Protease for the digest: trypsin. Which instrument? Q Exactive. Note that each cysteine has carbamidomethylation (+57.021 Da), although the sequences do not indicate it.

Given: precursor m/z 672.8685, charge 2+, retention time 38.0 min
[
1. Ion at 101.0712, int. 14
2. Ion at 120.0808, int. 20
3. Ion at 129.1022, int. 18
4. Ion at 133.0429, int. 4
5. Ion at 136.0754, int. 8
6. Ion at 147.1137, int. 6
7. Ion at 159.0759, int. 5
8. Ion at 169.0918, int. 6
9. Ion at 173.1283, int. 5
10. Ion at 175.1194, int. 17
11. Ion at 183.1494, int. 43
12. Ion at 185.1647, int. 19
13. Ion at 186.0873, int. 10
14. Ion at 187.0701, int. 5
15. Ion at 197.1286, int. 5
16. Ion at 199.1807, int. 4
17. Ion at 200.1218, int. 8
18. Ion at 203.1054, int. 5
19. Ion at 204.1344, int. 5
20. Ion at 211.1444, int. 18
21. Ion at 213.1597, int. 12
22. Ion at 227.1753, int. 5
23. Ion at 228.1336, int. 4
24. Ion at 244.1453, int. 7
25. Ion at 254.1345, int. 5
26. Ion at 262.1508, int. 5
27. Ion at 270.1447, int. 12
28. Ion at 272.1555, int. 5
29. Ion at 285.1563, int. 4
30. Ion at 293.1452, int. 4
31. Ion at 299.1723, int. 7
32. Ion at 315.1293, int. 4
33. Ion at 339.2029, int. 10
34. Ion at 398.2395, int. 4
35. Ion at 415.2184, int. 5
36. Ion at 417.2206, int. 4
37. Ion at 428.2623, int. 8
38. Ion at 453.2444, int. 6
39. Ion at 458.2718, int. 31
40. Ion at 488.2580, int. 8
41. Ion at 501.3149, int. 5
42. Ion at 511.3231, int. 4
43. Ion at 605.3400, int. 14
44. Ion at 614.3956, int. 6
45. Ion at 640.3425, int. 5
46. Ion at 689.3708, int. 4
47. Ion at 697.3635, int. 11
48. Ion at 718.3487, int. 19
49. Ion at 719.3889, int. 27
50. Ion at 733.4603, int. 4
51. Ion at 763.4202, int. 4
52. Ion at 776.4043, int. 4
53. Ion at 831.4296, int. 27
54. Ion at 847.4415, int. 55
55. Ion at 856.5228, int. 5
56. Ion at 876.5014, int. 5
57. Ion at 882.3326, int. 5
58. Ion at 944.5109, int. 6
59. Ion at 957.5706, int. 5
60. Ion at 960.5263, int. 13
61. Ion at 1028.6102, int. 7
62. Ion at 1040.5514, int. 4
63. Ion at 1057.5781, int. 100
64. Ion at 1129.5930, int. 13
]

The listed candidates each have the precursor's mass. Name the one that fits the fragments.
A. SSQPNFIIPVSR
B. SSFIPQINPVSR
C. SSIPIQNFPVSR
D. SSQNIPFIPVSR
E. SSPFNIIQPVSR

Answer: C, SSIPIQNFPVSR.

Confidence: 99%
Fragment ions:
* 101.0712 = immonium Q
* 120.0808 = immonium F
* 175.1194 = y1
* 183.1494 = internal IP-CO
* 197.1286 = internal PV
* 211.1444 = internal IP
* 262.1508 = y2
* 270.1447 = b3-H2O
* 339.2029 = internal PIQ
* 415.2184 = y7-H2O^2
* 453.2444 = internal PIQN
* 458.2718 = y4
* 605.3400 = y5
* 697.3635 = internal PIQNFP
* 719.3889 = y6
* 847.4415 = y7
* 960.5263 = y8
* 1040.5514 = y9-NH3
* 1057.5781 = y9
Further peaks fit a co-eluting peptide: LVANLITEAGANR/2 at m/z 671.38, with b2 213.1597, b4 398.2395, y4 417.2206, y5 488.2580, b5 511.3231, y7 718.3487, y8 831.4296, y9 944.5109, y11 1129.5930